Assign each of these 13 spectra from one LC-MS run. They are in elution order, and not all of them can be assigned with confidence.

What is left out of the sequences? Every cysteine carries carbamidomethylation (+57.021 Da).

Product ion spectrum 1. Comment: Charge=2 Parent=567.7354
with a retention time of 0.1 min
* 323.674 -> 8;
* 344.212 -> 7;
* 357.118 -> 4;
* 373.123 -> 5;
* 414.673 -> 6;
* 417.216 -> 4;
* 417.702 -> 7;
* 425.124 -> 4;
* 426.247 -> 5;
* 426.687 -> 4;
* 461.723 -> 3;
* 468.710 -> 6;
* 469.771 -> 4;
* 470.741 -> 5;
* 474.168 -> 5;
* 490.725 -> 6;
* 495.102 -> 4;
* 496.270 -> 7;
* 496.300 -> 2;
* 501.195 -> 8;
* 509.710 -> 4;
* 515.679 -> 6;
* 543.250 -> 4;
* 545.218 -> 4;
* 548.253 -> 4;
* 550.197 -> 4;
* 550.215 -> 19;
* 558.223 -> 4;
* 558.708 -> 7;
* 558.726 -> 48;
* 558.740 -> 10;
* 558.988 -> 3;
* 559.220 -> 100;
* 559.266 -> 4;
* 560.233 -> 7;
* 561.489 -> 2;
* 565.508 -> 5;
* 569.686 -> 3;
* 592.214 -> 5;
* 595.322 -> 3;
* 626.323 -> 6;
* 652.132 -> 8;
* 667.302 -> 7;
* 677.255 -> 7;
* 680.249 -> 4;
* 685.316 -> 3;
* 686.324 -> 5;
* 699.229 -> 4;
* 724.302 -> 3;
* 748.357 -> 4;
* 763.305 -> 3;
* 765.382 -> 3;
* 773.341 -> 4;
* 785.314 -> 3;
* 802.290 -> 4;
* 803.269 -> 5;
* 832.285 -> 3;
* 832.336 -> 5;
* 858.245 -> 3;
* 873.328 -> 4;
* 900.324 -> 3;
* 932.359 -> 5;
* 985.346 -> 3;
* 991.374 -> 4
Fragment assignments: y4 = 592.214, b4 = 543.250, b6 = 873.328, y6-18 = 832.285, precursor-18^2 = 558.726, precursor-17^2 = 559.220
Candidate: QREESY(+79.97)SR (70%); QREES(+79.97)YSR (5%); QREESYS(+79.97)R (5%)

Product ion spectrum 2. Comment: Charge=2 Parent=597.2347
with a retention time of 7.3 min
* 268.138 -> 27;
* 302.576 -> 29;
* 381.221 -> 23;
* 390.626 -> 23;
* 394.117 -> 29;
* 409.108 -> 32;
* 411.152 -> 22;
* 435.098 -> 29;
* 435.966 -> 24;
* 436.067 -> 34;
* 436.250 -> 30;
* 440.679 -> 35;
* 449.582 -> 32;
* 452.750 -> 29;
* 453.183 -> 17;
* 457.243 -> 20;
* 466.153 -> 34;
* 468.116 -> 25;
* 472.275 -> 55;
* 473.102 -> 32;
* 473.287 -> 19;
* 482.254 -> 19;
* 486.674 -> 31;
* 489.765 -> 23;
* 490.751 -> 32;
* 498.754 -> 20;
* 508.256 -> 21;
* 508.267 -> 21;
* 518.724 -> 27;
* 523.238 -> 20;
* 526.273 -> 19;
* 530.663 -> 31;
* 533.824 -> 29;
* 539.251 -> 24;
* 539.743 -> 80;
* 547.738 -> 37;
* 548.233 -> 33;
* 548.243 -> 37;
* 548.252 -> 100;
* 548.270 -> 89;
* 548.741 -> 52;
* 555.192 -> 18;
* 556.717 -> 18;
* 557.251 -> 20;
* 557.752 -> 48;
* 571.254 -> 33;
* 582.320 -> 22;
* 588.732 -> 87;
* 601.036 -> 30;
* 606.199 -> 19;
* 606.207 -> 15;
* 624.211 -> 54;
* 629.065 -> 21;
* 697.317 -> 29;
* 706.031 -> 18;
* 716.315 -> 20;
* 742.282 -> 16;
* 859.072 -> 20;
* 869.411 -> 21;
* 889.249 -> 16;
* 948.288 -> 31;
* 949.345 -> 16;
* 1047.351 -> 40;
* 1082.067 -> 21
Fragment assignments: y4 = 472.275, b5 = 555.192, b8 = 948.288, b9 = 1047.351, b3-17 = 394.117, b6-98 = 624.211, precursor-98^2 = 548.243, precursor-17^2 = 588.732
Candidate: S(+79.97)RSGSS(+79.97)PEVK (45%); SRS(+79.97)GSS(+79.97)PEVK (25%); SRSGS(+79.97)S(+79.97)PEVK (15%)
Species: Homo sapiens

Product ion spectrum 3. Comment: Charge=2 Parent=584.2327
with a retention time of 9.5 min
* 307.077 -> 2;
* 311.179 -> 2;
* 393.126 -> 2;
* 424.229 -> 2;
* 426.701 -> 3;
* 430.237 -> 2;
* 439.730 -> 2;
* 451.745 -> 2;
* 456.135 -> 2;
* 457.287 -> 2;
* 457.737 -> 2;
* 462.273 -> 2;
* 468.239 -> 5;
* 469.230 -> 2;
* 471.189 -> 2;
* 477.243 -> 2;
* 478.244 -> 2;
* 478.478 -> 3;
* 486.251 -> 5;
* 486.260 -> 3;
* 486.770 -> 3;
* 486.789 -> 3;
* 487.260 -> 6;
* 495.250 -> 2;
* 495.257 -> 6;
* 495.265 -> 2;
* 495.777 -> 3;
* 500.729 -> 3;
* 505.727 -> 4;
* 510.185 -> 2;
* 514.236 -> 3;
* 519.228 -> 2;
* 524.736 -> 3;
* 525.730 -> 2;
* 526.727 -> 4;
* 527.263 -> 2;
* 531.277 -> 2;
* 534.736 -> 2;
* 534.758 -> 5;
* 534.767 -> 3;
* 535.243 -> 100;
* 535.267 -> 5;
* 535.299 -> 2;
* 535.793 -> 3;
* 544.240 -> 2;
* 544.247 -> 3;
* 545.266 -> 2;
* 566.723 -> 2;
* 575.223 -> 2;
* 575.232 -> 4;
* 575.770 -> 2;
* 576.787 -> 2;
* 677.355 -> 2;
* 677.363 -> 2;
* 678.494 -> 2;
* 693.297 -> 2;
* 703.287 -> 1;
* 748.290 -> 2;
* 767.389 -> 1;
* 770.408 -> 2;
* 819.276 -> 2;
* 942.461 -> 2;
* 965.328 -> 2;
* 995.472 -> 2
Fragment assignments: y4 = 462.273, y6 = 677.355, y8^2 = 500.729, b6 = 819.276, y8-98^2 = 451.745, b2-17 = 307.077, b3-98 = 393.126, precursor-98^2 = 535.243, precursor-18^2 = 575.223
Candidate: S(+79.97)RS(+79.97)SQLSSR (90%)
Mass error: +2.2 ppm
Intensity explained: 45%
Species: Homo sapiens
Residues whose order the peaks leave open: R2-S3, S4-Q5, S7-R9

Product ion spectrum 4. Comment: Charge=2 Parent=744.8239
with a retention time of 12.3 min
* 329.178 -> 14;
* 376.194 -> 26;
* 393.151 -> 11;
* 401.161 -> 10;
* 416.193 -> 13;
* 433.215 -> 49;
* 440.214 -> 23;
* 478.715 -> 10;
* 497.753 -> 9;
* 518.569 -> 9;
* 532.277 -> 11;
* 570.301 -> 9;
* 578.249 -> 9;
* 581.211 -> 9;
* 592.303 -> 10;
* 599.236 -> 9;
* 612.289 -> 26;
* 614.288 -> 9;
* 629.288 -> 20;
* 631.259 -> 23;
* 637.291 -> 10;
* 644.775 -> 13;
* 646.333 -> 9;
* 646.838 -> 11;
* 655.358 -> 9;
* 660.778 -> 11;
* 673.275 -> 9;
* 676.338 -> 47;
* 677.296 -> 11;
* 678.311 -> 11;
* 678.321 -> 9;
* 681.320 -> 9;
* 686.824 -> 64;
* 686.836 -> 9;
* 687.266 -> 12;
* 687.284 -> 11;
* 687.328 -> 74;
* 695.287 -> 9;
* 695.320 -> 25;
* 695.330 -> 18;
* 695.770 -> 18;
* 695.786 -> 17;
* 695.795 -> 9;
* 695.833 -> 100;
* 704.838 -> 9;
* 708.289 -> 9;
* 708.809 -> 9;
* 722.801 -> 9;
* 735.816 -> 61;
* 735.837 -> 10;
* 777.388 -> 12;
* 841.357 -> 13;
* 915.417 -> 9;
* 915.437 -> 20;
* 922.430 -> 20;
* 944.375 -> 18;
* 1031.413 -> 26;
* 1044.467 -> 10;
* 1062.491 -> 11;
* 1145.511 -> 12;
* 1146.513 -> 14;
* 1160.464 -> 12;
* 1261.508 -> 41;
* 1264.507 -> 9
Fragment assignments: y3 = 376.194, y4 = 433.215, y5 = 532.277, y7 = 676.338, y8 = 777.388, y9 = 944.375, y10 = 1031.413, y11 = 1160.464, y12 = 1261.508, y12^2 = 631.259, y13^2 = 695.287, b3 = 329.178, y4-17 = 416.193, y11-98 = 1062.491, b4-18 = 440.214, b6-98 = 614.288, precursor-98^2 = 695.833, precursor-18^2 = 735.816
Candidate: VQTESS(+79.97)TGSVGSNR (85%); VQTES(+79.97)STGSVGSNR (10%)
Mass error: +5.3 ppm
Intensity explained: 43%
Species: Homo sapiens
Residues whose order the peaks leave open: G8-S9, S12-R14

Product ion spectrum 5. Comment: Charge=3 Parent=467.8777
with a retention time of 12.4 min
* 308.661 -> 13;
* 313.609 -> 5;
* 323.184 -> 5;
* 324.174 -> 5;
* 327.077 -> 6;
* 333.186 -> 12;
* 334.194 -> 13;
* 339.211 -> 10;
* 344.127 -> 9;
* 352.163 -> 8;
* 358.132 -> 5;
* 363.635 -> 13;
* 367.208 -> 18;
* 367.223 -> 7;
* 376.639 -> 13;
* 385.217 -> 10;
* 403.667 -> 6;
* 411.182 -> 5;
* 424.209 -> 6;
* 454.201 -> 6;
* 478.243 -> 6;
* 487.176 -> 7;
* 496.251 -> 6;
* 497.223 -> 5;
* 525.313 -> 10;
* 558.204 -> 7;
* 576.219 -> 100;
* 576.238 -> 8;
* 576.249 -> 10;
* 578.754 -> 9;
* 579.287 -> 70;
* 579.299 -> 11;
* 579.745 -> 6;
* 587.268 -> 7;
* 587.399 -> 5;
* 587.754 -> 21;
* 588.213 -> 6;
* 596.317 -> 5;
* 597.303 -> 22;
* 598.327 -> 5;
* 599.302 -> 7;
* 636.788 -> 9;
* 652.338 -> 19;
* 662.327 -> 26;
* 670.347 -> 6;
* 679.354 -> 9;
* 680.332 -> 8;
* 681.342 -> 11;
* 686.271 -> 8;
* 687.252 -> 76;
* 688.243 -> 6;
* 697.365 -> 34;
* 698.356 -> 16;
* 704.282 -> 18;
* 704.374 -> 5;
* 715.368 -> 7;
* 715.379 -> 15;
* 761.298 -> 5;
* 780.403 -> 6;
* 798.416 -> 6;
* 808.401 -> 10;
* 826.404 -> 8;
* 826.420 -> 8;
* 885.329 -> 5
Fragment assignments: y3 = 333.186, y4 = 576.219, y5 = 704.282, y10^2 = 636.788, b3 = 385.217, b5 = 597.303, b6 = 698.356, b7 = 826.404, y4-18 = 558.204, y5-18 = 686.271, y5-17 = 687.252, y5-17^2 = 344.127, y9-17^2 = 578.754, b3-18 = 367.208, b5-18 = 579.287, b6-18 = 680.332, b7-18 = 808.401
Candidate: EVRPDTQY(+79.97)TGR (98%)
Mass error: +1.9 ppm
Intensity explained: 49%
Species: Homo sapiens
Residues whose order the peaks leave open: V2-R3, P4-D5, T9-R11

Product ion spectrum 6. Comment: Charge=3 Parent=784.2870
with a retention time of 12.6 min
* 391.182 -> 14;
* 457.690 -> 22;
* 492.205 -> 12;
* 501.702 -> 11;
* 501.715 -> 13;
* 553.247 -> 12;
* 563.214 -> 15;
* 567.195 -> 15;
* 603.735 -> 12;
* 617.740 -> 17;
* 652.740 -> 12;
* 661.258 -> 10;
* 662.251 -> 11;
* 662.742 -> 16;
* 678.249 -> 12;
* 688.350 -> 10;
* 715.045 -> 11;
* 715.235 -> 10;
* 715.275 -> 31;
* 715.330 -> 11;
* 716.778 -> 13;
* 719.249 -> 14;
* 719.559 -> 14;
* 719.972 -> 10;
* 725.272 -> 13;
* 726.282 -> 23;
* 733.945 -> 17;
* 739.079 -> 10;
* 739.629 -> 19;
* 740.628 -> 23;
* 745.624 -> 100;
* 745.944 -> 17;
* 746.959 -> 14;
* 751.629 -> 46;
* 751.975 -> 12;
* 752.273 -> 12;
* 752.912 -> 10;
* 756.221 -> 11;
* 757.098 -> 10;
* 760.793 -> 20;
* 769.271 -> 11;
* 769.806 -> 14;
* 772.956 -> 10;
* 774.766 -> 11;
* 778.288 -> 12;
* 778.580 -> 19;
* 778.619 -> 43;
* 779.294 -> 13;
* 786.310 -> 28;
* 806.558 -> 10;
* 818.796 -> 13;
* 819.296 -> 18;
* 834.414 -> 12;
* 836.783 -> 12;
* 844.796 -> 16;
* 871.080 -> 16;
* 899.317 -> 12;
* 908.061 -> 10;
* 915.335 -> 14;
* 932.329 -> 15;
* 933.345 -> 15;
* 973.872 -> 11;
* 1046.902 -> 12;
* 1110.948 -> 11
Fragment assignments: y7 = 715.275, y8 = 786.310, y9^2 = 457.690, y12^2 = 662.742, y15^2 = 778.288, b13^2 = 719.249, b15^2 = 818.796, y8-98 = 688.350, y10-98^2 = 492.205, y15-18^2 = 769.271, b14-17^2 = 774.766, b15-98^2 = 769.806, b18-98^2 = 932.329, precursor-98^3 = 751.629, precursor-17^3 = 778.619, b15^2+i = 819.296
Candidate: HLDGEEDGSSDQS(+79.97)QASGT(+79.97)TGGR (25%); HLDGEEDGSSDQS(+79.97)QASGTT(+79.97)GGR (15%); HLDGEEDGSSDQS(+79.97)QAS(+79.97)GTTGGR (15%); HLDGEEDGS(+79.97)SDQSQASGT(+79.97)TGGR (5%)

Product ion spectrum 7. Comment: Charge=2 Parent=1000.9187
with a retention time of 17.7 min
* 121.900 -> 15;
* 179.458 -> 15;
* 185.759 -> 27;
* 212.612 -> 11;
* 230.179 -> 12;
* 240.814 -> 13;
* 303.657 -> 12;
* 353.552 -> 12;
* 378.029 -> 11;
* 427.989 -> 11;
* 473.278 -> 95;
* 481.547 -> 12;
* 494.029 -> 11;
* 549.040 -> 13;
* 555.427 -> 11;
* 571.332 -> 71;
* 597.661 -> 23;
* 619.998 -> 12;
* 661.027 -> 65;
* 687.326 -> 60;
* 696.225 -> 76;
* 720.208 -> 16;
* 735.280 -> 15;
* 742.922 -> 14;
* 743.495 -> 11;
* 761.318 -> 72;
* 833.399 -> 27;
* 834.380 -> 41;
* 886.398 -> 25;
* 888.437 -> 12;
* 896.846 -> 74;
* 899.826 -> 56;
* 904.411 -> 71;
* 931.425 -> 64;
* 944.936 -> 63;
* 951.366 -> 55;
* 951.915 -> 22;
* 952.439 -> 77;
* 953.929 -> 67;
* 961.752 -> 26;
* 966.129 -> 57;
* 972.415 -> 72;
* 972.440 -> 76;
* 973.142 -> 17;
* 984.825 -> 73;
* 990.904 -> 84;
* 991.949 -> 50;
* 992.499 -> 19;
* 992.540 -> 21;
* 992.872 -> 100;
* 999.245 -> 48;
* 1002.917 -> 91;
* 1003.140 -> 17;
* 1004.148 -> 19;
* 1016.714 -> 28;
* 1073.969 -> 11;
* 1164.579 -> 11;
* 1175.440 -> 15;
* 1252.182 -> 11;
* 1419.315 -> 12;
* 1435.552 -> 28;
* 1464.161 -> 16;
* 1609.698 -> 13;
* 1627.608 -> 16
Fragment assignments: y7 = 834.380, y8 = 931.425, b7 = 687.326, b10-98 = 972.415, precursor-98^2 = 951.915
Candidate: LPQSSSSESS(+79.97)PPSPQPT(+79.97)K (10%); LPQSSSSES(+79.97)SPPSPQPT(+79.97)K (10%); LPQS(+79.97)SSSESSPPSPQPT(+79.97)K (10%); LPQSSSS(+79.97)ESSPPSPQPT(+79.97)K (5%)

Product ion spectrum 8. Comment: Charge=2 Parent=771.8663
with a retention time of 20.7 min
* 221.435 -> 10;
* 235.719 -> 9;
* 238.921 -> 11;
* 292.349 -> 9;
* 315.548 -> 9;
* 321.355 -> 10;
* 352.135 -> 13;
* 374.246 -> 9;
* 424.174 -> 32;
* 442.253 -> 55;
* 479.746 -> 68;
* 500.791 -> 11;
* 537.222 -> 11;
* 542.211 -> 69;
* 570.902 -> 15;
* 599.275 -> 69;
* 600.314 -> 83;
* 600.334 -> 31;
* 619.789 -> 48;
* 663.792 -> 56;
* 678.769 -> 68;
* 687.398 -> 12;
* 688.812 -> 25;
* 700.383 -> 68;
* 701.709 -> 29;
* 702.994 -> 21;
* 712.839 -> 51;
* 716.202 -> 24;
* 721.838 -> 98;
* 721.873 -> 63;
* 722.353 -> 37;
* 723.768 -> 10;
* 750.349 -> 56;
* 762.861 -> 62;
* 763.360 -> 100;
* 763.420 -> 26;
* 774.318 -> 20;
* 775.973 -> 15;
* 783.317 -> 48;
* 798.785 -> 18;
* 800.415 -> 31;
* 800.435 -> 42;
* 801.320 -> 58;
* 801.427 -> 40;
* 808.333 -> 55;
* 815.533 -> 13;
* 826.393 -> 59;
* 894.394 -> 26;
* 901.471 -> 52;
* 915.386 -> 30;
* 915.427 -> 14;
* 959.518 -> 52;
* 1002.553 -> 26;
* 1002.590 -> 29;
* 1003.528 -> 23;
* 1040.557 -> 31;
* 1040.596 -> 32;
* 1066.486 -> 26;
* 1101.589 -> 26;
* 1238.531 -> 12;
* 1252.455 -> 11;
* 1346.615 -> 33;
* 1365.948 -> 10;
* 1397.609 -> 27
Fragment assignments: y6 = 600.314, y8 = 800.435, y9 = 901.471, y11 = 1101.589, b11 = 1238.531, b11^2 = 619.789, b10-98 = 1003.528, precursor-18^2 = 762.861, precursor-17^2 = 763.360
Candidate: T(+79.97)PYVTTTVSAHSAK (90%)
Mass error: +3.5 ppm
Intensity explained: 20%
Species: Homo sapiens
Residues whose order the peaks leave open: T1-Y3, V4-T5, T7-V8, S9-H11, S12-K14

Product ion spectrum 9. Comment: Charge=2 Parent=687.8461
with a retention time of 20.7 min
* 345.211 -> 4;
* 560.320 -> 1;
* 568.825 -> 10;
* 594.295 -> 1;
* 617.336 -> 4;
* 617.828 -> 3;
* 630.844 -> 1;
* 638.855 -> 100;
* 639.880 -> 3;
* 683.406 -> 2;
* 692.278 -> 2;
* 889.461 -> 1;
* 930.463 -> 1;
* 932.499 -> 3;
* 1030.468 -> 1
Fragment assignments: y3 = 345.211, y6 = 683.406, y10^2 = 568.825, b6 = 692.278, b9 = 1030.468, y10-17^2 = 560.320, b6-98 = 594.295, b9-98 = 932.499, precursor-98^2 = 638.855
Candidate: AS(+79.97)PEARPQIPTK (65%)

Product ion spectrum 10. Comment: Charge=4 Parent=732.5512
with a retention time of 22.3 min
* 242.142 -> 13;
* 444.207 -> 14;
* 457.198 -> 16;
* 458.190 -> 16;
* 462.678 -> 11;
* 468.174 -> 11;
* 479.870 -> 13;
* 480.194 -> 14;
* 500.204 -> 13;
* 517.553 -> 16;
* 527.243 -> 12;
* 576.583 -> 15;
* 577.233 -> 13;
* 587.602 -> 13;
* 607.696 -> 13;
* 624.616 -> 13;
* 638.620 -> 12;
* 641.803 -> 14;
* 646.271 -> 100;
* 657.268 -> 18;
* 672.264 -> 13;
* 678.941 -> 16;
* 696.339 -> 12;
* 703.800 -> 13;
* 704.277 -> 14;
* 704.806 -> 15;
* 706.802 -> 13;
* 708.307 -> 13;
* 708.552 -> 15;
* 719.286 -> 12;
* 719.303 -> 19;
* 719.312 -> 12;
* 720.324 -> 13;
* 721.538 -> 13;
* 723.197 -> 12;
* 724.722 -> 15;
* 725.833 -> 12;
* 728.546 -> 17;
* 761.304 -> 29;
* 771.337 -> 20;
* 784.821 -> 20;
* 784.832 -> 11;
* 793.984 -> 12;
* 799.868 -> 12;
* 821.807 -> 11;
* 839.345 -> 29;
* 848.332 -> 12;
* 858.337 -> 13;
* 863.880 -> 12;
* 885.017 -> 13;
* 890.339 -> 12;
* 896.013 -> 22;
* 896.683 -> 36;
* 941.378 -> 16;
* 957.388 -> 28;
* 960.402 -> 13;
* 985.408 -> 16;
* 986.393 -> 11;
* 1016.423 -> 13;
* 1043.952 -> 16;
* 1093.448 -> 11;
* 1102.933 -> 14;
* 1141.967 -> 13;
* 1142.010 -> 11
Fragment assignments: y12^2 = 719.303, y12^3 = 479.870, y14^2 = 848.332, y20^3 = 761.304, y24^3 = 896.013, y24^4 = 672.264, y25^4 = 704.277, b4 = 444.207, b6 = 646.271, b8 = 858.337, b10 = 1016.423, y7-98 = 839.345, y11-98^2 = 641.803, y15-98^2 = 863.880, y19-98^2 = 1043.952, b9-18 = 941.378, PDTGS internal = 458.190
Candidate: LQDSSDPDTGSEEEGSSRLS(+79.97)PPHS(+79.97)PR (75%); LQDSSDPDTGSEEEGSS(+79.97)RLSPPHS(+79.97)PR (5%)

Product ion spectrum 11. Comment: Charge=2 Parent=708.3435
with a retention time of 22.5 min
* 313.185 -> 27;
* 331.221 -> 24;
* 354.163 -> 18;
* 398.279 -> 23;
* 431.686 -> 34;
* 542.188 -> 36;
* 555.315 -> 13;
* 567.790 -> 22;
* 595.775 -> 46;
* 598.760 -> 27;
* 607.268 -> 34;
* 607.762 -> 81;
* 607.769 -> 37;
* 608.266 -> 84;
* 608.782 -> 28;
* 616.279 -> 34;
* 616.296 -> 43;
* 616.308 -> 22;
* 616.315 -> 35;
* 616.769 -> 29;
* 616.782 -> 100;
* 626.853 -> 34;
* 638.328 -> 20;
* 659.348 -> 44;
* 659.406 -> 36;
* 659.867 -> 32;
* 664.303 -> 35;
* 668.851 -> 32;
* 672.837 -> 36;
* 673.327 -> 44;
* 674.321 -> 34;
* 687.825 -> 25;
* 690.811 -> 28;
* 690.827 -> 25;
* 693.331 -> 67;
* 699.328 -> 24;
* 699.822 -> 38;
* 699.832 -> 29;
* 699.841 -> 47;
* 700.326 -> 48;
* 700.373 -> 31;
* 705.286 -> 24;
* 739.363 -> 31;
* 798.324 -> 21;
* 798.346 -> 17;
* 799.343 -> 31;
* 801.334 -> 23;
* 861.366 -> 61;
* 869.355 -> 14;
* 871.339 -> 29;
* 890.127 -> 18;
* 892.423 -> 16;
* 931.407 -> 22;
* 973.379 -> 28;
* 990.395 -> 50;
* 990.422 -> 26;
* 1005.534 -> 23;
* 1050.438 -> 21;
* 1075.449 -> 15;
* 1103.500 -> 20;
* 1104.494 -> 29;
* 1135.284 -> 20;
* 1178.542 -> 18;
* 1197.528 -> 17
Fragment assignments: y2 = 331.221, y6 = 861.366, y8 = 1103.500, y9^2 = 616.279, b3 = 313.185, b5 = 555.315, b6 = 798.346, y7-17 = 973.379, y9-18^2 = 607.268, y9-17^2 = 607.762, y10-17^2 = 664.303, precursor-98^2 = 659.348, precursor-18^2 = 699.328, precursor-17^2 = 699.822, y9-18^2+i = 607.769, y9-17^2+i = 608.266, precursor-18^2+i = 699.832, precursor-17^2+i = 700.326
Candidate: AIQLEY(+79.97)SEARR (90%)
Mass error: +8.4 ppm
Intensity explained: 33%
Species: Homo sapiens
Residues whose order the peaks leave open: A1-I2, L4-E5, S7-A9

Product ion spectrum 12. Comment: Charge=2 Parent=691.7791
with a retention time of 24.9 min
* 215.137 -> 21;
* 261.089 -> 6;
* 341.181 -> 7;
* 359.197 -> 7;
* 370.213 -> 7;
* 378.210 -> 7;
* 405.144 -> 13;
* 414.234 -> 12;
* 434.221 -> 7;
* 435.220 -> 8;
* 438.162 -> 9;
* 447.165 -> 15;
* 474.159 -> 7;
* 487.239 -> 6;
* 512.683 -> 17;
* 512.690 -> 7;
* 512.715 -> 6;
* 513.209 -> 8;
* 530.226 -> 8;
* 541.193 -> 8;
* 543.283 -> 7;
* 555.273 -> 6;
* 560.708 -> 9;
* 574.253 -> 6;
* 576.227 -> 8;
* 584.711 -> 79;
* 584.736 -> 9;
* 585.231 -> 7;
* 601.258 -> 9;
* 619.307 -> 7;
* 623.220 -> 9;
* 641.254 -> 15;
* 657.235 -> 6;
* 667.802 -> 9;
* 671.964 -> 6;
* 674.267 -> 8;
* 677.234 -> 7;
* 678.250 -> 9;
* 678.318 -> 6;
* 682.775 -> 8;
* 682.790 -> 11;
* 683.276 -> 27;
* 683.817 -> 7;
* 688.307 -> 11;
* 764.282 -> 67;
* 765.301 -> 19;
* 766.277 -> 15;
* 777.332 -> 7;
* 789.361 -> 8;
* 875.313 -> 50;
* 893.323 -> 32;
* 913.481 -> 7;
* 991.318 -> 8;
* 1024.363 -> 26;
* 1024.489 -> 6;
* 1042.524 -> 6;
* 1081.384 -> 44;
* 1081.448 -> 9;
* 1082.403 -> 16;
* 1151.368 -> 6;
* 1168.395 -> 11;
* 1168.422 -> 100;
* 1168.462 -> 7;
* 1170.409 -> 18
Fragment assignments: y3 = 434.221, y4 = 677.234, y5 = 764.282, y6 = 893.323, y6^2 = 447.165, y7 = 1024.363, y7^2 = 512.683, y8 = 1081.384, y8^2 = 541.193, y9 = 1168.422, y9^2 = 584.711, y10^2 = 641.254, b2 = 215.137, b4 = 359.197, y6-18 = 875.313, y6-18^2 = 438.162, y9-17 = 1151.368, b4-18 = 341.181, b6-18 = 601.258, b7-18 = 688.307, precursor-18^2 = 682.775, precursor-17^2 = 683.276, ME internal = 261.089, SGME internal = 405.144
Candidate: TLSGMESY(+79.97)CVR (99%)
Mass error: +2.1 ppm
Intensity explained: 63%
Species: Homo sapiens
Residues whose order the peaks leave open: C9-R11

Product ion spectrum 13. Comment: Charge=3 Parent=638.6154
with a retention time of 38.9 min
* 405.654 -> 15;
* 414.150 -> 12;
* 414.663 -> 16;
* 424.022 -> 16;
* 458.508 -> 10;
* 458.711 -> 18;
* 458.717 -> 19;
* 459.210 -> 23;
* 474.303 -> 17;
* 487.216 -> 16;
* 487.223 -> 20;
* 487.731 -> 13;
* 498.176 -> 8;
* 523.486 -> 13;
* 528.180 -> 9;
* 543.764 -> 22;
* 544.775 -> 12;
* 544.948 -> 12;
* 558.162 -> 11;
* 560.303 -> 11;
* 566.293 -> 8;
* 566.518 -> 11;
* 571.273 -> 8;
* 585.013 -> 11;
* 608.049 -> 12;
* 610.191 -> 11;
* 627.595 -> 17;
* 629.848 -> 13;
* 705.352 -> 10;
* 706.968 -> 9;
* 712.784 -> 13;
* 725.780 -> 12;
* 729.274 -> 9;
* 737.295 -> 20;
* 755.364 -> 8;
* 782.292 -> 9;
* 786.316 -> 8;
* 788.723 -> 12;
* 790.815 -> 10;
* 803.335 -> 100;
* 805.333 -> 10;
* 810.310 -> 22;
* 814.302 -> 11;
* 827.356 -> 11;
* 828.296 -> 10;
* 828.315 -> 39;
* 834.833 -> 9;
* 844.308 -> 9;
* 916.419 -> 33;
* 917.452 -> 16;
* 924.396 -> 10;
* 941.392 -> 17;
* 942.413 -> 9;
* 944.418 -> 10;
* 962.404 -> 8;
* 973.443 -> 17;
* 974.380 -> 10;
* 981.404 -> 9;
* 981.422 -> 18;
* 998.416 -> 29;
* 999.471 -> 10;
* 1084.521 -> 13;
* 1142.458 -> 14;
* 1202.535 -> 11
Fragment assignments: y5 = 560.303, y6 = 803.335, y7 = 916.419, y7^2 = 458.711, y8 = 973.443, y8^2 = 487.223, y9^2 = 543.764, b7 = 828.315, b7^2 = 414.663, b8 = 941.392, b9 = 998.416, b14^2 = 834.833, y6-17 = 786.316, b7-18 = 810.310, b7-18^2 = 405.654, b12-18^2 = 725.780, Y(+79.97)NEA internal = 558.162
Candidate: EDSHPFDLGLY(+79.97)NEAVK (90%)
Mass error: -0.0 ppm
Intensity explained: 42%
Species: Homo sapiens
Residues whose order the peaks leave open: E1-D7, N12-A14, V15-K16

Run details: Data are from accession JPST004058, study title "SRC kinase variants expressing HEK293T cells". The sample comes from Homo sapiens. Experimental condition: strain: HEK293T; material: cell lysate; extract: TiO2 phosphopeptide enrichment. Proteins were subjected to digestion with trypsin.